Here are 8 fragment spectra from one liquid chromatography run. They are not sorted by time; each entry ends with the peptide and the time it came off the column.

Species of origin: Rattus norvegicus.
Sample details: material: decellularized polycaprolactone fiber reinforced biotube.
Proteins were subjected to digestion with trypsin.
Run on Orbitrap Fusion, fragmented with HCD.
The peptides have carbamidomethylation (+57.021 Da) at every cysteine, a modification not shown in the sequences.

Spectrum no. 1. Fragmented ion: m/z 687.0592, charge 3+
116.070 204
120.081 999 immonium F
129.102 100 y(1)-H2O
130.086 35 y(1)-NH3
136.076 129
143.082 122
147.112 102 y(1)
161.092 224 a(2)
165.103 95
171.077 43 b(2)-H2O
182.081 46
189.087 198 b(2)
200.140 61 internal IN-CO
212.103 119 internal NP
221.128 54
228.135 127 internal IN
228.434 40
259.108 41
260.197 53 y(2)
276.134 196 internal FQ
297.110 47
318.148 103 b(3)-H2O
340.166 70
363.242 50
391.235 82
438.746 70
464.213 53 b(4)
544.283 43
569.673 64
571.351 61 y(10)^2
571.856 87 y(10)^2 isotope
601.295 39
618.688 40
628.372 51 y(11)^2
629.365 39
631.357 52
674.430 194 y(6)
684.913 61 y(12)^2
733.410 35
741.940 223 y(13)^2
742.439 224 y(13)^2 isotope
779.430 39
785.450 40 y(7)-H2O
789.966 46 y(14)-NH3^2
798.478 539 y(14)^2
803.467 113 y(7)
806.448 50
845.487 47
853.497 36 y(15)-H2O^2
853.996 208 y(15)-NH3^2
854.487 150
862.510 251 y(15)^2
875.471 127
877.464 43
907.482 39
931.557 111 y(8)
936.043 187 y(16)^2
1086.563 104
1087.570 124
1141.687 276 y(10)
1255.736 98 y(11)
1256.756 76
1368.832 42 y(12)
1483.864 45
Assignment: STFQINLNPLKEPLGFIK
Assignment confidence: 0.99
Eluted at 85.9 min

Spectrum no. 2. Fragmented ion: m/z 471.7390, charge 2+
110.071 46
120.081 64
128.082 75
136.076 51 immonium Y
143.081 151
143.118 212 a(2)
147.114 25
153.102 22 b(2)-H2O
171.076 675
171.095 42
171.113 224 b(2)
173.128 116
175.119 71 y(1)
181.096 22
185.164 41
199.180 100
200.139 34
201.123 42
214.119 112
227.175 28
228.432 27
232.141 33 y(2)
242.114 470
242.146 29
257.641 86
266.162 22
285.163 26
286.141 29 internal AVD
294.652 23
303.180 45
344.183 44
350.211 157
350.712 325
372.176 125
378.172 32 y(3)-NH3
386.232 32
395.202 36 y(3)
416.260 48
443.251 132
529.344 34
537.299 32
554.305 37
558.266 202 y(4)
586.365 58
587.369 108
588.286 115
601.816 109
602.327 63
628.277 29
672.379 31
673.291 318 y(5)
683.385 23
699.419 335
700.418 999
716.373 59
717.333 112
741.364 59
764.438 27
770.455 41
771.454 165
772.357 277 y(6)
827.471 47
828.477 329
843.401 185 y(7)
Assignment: VAVDYYGR
Assignment confidence: 0.99
Eluted at 19.0 min

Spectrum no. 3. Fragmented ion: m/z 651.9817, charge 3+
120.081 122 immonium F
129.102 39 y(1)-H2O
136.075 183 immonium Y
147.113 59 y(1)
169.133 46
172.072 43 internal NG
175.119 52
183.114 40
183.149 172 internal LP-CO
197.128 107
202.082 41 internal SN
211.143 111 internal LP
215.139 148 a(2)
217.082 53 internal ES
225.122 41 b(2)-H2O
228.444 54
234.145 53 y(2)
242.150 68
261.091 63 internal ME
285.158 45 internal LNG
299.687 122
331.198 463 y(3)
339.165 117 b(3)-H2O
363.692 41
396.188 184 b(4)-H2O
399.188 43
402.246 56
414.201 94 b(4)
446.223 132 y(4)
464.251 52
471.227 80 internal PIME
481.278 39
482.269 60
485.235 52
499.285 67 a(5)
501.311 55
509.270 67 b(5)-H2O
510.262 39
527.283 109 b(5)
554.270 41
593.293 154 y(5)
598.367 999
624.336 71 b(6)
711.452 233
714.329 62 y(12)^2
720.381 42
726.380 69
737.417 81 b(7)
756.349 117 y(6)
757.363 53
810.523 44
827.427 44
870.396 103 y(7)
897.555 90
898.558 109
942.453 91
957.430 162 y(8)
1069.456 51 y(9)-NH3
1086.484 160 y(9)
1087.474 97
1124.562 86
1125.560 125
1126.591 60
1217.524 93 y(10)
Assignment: ELNGLPIMESNYFDPSK
Assignment confidence: 0.99
Probable second peptide in the scan: IQNQLQTDLSVIPVINR (3+, m/z 651.04): 175.119 [y(1)], 242.150 [b(2)], 402.246 [y(3)], 501.311 [y(4)], 598.367 [y(5)], 711.452 [y(6)], 810.523 [y(7)], 897.555 [y(8)]
Eluted at 81.7 min

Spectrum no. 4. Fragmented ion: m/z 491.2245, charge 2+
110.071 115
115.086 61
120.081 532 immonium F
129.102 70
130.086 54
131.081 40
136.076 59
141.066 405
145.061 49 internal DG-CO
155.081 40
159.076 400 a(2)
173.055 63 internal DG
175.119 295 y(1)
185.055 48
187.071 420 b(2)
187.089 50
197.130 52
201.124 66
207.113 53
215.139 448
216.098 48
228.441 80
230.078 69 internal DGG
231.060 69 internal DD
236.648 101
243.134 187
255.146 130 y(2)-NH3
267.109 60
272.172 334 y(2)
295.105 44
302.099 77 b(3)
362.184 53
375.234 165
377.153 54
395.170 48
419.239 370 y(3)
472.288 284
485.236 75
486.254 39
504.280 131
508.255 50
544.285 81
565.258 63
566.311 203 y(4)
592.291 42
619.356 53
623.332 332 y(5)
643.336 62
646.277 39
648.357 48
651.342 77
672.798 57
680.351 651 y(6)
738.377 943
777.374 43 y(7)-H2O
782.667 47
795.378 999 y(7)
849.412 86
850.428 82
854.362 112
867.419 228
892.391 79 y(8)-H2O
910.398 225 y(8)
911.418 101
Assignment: ADDGGFFPR
Assignment confidence: 0.99
Probable second peptide in the scan: EHQISSGDFPSLR (3+, m/z 491.58): 267.109 [b(2)], 375.234 [y(3)], 395.170 [b(3)], 472.288 [y(4)], 508.255 [b(4)], 619.356 [y(5)], 854.362 [b(8)]
Eluted at 35.6 min

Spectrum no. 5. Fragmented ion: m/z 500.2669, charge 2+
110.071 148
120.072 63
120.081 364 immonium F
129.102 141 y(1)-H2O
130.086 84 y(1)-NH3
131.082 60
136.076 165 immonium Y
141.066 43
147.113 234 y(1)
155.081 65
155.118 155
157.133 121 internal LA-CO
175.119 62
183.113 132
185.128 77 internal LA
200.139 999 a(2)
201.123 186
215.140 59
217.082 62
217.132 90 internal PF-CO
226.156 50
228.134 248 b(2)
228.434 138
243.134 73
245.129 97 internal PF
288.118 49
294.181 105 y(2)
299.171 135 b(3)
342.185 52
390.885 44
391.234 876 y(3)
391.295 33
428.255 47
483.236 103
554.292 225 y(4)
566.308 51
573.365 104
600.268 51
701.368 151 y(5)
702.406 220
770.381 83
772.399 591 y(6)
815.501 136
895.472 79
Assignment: NLAFYPFK
Assignment confidence: 0.99
Eluted at 71.6 min

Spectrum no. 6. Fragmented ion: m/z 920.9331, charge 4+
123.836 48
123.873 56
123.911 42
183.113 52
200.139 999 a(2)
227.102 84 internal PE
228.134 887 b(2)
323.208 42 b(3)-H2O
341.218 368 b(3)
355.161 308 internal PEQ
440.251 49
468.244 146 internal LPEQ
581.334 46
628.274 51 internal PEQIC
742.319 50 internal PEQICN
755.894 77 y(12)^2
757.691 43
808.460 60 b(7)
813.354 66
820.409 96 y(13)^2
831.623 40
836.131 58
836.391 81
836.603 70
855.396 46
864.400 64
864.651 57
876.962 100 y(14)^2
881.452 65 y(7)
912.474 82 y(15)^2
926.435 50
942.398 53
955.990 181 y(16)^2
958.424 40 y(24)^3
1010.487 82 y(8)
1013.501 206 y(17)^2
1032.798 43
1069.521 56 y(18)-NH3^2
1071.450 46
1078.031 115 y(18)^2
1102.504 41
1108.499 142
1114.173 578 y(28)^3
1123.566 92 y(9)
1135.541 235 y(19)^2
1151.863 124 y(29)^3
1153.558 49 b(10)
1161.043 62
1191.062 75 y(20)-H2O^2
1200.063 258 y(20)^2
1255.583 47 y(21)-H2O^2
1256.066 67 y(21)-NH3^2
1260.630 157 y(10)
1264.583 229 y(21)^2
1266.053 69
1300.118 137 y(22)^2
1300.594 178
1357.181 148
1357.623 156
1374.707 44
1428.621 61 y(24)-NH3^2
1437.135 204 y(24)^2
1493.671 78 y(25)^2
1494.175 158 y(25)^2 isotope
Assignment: NILPEQICNAEEDEDSALEHLHLENNYITTR
Assignment confidence: 0.99
Eluted at 79.7 min

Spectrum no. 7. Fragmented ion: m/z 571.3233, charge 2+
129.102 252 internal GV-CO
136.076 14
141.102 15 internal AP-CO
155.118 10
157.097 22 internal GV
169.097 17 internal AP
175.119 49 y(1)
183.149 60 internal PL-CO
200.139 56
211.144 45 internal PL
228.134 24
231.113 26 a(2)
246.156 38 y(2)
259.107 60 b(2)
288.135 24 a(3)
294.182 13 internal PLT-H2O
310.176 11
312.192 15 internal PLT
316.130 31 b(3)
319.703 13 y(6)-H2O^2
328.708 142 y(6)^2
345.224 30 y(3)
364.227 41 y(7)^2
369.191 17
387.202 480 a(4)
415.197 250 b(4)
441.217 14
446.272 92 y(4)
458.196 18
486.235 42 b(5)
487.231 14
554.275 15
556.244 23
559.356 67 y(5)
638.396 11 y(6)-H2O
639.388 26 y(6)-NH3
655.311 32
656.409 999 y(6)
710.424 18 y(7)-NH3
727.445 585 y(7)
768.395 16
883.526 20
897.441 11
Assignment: (-17.03)-QFGVAPLTVAR
Assignment confidence: 0.99
Probable second peptide in the scan: NLPIYSEEIVDMYK (3+, m/z 571.95): 228.134 [b(2)], 310.176 [y(2)], 441.217 [y(3)], 556.244 [y(4)], 655.311 [y(5)], 768.395 [y(6)], 897.441 [y(7)]
Eluted at 79.4 min

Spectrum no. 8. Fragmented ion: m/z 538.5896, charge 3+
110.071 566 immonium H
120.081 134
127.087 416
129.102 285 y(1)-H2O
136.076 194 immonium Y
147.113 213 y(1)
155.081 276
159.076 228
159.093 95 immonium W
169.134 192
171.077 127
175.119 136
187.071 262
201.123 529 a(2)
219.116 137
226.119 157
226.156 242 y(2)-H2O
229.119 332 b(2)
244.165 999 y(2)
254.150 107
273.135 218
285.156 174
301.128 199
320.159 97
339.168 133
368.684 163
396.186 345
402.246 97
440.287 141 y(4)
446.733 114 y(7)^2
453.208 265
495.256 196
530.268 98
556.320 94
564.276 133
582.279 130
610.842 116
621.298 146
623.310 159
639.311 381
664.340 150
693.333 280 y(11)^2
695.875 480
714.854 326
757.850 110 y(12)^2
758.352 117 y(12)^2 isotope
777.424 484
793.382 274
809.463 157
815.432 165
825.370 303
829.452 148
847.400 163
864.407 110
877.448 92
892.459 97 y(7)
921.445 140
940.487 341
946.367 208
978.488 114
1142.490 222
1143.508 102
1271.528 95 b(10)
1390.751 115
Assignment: VETNYDHWEPVPK
Assignment confidence: 0.99
Eluted at 34.4 min